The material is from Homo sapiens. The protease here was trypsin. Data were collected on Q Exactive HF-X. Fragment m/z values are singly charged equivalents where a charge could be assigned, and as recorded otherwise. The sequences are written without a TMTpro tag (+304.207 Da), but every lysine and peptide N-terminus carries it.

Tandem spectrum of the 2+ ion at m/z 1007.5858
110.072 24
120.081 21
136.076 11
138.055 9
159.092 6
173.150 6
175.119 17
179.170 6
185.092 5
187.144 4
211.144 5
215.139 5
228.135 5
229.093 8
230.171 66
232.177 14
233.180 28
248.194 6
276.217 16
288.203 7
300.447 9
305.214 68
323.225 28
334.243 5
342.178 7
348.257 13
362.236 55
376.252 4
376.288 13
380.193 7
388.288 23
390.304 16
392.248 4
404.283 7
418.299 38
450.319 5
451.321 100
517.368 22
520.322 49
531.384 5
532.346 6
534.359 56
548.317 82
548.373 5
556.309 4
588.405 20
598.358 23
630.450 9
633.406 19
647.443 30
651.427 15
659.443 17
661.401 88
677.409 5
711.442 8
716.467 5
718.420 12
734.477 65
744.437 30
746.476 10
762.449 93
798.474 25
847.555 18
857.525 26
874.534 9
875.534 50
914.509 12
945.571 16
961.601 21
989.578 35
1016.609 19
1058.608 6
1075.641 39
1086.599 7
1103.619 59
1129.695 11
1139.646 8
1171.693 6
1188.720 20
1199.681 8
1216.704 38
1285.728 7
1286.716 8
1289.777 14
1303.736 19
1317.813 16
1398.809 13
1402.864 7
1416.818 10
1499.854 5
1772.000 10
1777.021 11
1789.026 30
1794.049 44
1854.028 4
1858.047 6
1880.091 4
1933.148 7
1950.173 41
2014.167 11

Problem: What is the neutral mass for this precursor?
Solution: Computed: 2013.157 Da. Method: (m/z − 1.00728) × 2.

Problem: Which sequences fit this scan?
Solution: GWLTINNISLM[Oxidation]K (prob. 0.99)

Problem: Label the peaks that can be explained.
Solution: 451.321 [y1], 762.449 [b4], 661.401 [b3], 548.317 [b2], 305.214 [whole tag], 734.477 [y4-CH4SO], 1103.619 [b7], 534.359 [y2-CH4SO], 362.236 [b1], 875.534 [b5], 520.322 [a2], 1075.641 [y7-CH4SO], 1216.704 [b8], 989.578 [b6], 744.437 [b4-H2O], 647.443 [y3-CH4SO], 857.525 [b5-H2O], 798.474 [y4], 598.358 [y2], 961.601 [y6-CH4SO], 633.406 [a3], 1303.736 [b9], 847.555 [y5-CH4SO], 1289.777 [y9-CH4SO], 1398.809 [b10-H2O], 2014.167 [parent], 1416.818 [b10], 1199.681 [b8-NH3], 1139.646 [y7], 711.442 [y3], 229.093 [NN internal], 1286.716 [b9-NH3], 1086.599 [b7-NH3], 342.178 [INN internal], 1285.728 [b9-H2O], 1402.864 [y10-CH4SO], 159.092 [W immonium], 334.243 [a1], 215.139 [LT internal], 1499.854 [b11-CH4SO], 228.135 [IN internal], 187.144 [LT-CO internal]

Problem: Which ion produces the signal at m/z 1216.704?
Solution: For m/z 1216.704, the assignment is b8: the first 8 residues (GWLTINNI), charge 1+.

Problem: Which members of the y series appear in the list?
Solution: y1, y2, y3, y4 and y7.

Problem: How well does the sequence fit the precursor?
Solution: Taking 1007.5862 as the calculated m/z, the error equals -0.4 ppm.